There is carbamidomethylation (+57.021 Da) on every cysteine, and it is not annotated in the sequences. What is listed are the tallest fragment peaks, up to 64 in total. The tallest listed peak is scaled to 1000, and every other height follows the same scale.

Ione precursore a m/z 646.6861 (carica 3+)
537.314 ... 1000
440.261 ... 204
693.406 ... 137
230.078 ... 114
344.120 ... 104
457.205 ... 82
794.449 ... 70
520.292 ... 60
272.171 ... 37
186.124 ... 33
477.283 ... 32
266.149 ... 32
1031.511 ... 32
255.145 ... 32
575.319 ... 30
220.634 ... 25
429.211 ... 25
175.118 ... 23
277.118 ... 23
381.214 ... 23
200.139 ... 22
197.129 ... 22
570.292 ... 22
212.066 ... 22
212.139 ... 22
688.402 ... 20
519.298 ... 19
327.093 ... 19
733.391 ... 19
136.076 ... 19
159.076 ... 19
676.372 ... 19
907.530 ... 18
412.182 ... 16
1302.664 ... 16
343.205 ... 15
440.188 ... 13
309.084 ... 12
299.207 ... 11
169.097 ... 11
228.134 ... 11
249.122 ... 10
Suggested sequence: DNNLLGKFELTGVPPAPR
Estimated probability: 99%
Calculated monoisotopic mass: 1937.0371 Da; Precursor mass error: -0.3 ppm; Backbone bonds with an ion: 13 of 17; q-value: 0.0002; Stretches of unproven order: D1-N2, G6-E9
Peak identities:
537.314 ... 1000 "y5"
440.261 ... 204 "y4"
693.406 ... 137 "y7"
230.078 ... 114 "b2"
344.120 ... 104 "b3"
457.205 ... 82 "b4"
794.449 ... 70 "y8"
520.292 ... 60 "y5-NH3"
272.171 ... 37 "y2"
186.124 ... 33 "internal GK"
477.283 ... 32 "n/a"
266.149 ... 32 "internal PPA"
1031.511 ... 32 "b9"
255.145 ... 32 "y2-NH3"
575.319 ... 30 "n/a"
220.634 ... 25 "y4^2"
429.211 ... 25 "a4"
175.118 ... 23 "y1"
277.118 ... 23 "internal FE"
381.214 ... 23 "n/a"
200.139 ... 22 "internal NL-CO"
197.129 ... 22 "internal VP"
570.292 ... 22 "b5"
212.066 ... 22 "b2-H2O"
212.139 ... 22 "n/a"
688.402 ... 20 "n/a"
519.298 ... 19 "n/a"
327.093 ... 19 "b3-NH3"
733.391 ... 19 "n/a"
136.076 ... 19 "n/a"
159.076 ... 19 "internal TG"
676.372 ... 19 "y7-NH3"
907.530 ... 18 "y9"
412.182 ... 16 "n/a"
1302.664 ... 16 "b12"
343.205 ... 15 "y3"
440.188 ... 13 "n/a"
309.084 ... 12 "n/a"
299.207 ... 11 "internal LGK"
169.097 ... 11 "internal PA"
228.134 ... 11 "internal NL"
249.122 ... 10 "internal FE-CO"

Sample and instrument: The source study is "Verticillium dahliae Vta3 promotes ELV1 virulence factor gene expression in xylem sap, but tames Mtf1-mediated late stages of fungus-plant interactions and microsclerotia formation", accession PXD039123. This one is from Verticillium dahliae JR2. The study examines how the transcription factor Vta3 of the tomato wilt fungus Verticillium dahliae controls virulence genes and the regulator Mtf1. For proteomics, GFP-Trap pull-downs from the wild type, a free-GFP strain and a Vta3-GFP strain tested whether Mtf1 co-purifies with Vta3. Recorded for this sample: strain: JR2; material: mycelium; medium: potato dextrose medium; time: 5 days growth; extract: GFP-Trap pull-down eluate. Digestion protease: trypsin. Measurements were performed with Q Exactive HF as the instrument. Processing: isotope clusters collapsed and converted to charge 1; other peaks left as measured.